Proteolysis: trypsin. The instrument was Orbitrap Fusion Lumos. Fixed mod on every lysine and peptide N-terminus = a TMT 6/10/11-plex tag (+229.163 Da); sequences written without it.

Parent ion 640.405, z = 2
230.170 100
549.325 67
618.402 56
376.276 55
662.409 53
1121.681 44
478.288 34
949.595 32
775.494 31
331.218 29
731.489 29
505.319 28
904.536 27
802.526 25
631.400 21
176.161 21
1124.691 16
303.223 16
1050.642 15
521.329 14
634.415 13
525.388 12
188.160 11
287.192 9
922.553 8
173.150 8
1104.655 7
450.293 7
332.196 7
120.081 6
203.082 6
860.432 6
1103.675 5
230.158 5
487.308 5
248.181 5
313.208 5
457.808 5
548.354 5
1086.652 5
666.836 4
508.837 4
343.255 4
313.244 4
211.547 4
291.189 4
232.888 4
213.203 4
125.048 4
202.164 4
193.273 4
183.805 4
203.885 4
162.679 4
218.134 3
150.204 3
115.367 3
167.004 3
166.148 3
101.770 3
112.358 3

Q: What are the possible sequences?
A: TFAILEK
Confidence in the match: 0.99
Competing matches: -

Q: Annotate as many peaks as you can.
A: 120.081 imm(F); 230.170 whole tag; 303.223 a1; 331.218 b1; 332.196 int(FAI); 376.276 y1; 450.293 a2; 478.288 b2; 487.308 y2-H2O; 505.319 y2; 521.329 a3; 549.325 b3; 618.402 y3; 631.400 prec-H2O²⁺; 634.415 a4; 662.409 b4; 731.489 y4; 775.494 b5; 802.526 y5; 904.536 b6; 949.595 y6